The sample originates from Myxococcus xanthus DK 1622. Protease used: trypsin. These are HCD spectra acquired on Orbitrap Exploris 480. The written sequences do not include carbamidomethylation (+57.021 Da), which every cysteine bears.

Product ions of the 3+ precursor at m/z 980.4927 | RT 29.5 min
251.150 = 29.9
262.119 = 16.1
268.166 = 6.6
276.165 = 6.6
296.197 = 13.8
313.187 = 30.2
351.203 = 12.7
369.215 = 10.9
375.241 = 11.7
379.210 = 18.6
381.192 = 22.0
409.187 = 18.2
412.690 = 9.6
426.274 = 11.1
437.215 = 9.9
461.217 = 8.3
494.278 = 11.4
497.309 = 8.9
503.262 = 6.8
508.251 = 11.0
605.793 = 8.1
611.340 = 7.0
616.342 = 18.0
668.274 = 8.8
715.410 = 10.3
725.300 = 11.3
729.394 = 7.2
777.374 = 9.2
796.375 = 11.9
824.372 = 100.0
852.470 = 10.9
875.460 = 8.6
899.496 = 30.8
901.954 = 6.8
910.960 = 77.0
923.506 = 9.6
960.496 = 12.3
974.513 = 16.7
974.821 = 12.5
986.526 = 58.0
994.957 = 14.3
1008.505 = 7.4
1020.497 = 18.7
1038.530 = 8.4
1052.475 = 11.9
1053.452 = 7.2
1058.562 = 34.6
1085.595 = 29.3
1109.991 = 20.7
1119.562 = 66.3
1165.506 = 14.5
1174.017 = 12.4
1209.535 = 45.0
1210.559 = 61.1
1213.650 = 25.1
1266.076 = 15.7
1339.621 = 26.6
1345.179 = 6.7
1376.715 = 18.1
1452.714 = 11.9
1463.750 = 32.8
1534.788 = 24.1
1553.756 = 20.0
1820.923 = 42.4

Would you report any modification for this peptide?
No reportable modification.

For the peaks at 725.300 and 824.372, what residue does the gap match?
A residue mass of 99.068, that of valine (V), matches the observed gap of 99.072.

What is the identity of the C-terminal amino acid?
Arginine [R].

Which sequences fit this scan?
HLADACGVPVVPGITLEGDDAHVLEQAR
Match confidence: 99%

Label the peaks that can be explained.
[(503.26, "y4"), (616.34, "y5"), (715.41, "y6"), (852.47, "y7"), (923.51, "y8"), (1038.53, "y9"), (605.79, "y11(2+)"), (1339.62, "y12"), (1452.71, "y13"), (1553.76, "y14"), (777.37, "y14(2+)"), (1820.92, "y17"), (910.96, "y17(2+)"), (960.50, "y18(2+)"), (1058.56, "y20(2+)"), (1345.18, "y26(2+)"), (251.15, "b2"), (437.22, "b4"), (508.25, "b5"), (668.27, "b6"), (725.30, "b7"), (824.37, "b8"), (412.69, "b8(2+)"), (461.22, "b9(2+)"), (1020.50, "b10"), (1119.56, "b11"), (901.95, "y17-H2O(2+)"), (796.38, "a8"), (974.82, "parent-NH3(3+)"), (268.17, "internal PGI"), (296.20, "internal VPV"), (369.22, "internal PGIT"), (611.34, "internal PGITLE")]
Further peaks fit a co-eluting peptide: VVNIASYQVSPNDVVSIR/2 at m/z 980.53, with b3 313.19, b4 426.27, b5 497.31, b8 875.46, y8 899.50, y9 986.53, y10 1085.60, y11 1213.65, y12 1376.72, y13 1463.75, y14 1534.79